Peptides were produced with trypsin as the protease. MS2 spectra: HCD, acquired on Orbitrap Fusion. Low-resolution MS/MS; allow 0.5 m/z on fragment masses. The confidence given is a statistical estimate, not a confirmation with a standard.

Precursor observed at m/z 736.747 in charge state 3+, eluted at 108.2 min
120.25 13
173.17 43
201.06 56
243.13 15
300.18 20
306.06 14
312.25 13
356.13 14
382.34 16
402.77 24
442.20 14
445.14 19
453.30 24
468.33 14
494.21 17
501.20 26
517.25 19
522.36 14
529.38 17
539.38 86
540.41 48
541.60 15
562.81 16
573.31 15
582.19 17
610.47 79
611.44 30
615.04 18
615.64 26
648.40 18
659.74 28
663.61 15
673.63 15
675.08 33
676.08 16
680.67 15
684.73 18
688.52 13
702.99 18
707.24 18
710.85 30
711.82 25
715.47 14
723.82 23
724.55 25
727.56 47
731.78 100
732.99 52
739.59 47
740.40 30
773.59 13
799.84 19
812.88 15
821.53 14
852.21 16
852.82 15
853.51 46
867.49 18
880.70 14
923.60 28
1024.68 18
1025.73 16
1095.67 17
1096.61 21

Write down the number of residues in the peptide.
23 amino acid residues.

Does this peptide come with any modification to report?
Modifications to report: none.

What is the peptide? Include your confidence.
* SLVSVESLAGAVATALEAPGPLR | 99%

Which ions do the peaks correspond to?
442.20 [y(4)], 539.38 [y(5)], 610.47 [y(6)], 739.59 [y(7)], 923.60 [y(9)], 1024.68 [y(10)], 1095.67 [y(11)], 201.06 [b(2)], 300.18 [b(3)], 522.36 [y(5)-NH3], 468.33 [b(5)-H2O], 173.17 [a(2)], 611.44 [y(6) iso1]

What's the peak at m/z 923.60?
m/z 923.60 is identified as y(9), representing the last 9 residues (ALEAPGPLR), charge 1+.

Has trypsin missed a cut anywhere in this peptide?
Zero.